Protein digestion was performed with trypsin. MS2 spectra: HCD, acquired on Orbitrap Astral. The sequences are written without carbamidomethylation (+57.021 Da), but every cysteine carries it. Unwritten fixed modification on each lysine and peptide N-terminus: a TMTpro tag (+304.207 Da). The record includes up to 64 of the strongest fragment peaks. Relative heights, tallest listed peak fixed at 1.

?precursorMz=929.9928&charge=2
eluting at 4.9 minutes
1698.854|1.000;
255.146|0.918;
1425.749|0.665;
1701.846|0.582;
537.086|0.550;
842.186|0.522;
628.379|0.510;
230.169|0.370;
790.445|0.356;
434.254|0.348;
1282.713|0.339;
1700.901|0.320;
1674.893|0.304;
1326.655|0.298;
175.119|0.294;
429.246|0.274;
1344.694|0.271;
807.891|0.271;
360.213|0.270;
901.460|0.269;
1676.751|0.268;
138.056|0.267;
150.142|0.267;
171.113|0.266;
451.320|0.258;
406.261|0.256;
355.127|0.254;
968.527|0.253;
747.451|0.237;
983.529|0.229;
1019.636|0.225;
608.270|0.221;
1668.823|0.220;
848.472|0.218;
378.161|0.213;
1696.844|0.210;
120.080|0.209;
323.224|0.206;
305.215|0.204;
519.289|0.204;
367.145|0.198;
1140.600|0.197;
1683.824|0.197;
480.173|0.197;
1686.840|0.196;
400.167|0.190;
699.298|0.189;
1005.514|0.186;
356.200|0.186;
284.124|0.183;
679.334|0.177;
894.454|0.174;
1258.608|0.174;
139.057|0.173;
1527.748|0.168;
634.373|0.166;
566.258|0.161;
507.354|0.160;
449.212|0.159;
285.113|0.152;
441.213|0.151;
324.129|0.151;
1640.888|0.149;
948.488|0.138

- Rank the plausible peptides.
  EVGEATGGPELSGVPR
Assignment confidence: 0.99

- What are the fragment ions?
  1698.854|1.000 none;
255.146|0.918 y2-NH3;
1425.749|0.665 y15;
1701.846|0.582 none;
537.086|0.550 none;
842.186|0.522 none;
628.379|0.510 y6;
230.169|0.370 none;
790.445|0.356 none;
434.254|0.348 b1;
1282.713|0.339 none;
1700.901|0.320 none;
1674.893|0.304 none;
1326.655|0.298 y14;
175.119|0.294 y1;
429.246|0.274 none;
1344.694|0.271 b11;
807.891|0.271 none;
360.213|0.270 none;
901.460|0.269 none;
1676.751|0.268 none;
138.056|0.267 none;
150.142|0.267 none;
171.113|0.266 none;
451.320|0.258 none;
406.261|0.256 a1;
355.127|0.254 none;
968.527|0.253 y10;
747.451|0.237 none;
983.529|0.229 none;
1019.636|0.225 none;
608.270|0.221 none;
1668.823|0.220 none;
848.472|0.218 none;
378.161|0.213 none;
1696.844|0.210 none;
120.080|0.209 none;
323.224|0.206 none;
305.215|0.204 tag ion;
519.289|0.204 none;
367.145|0.198 none;
1140.600|0.197 y12;
1683.824|0.197 none;
480.173|0.197 none;
1686.840|0.196 none;
400.167|0.190 none;
699.298|0.189 none;
1005.514|0.186 b8;
356.200|0.186 none;
284.124|0.183 internal-GPE;
679.334|0.177 none;
894.454|0.174 y9-NH3;
1258.608|0.174 none;
139.057|0.173 none;
1527.748|0.168 none;
634.373|0.166 none;
566.258|0.161 none;
507.354|0.160 none;
449.212|0.159 none;
285.113|0.152 none;
441.213|0.151 none;
324.129|0.151 none;
1640.888|0.149 none;
948.488|0.138 b7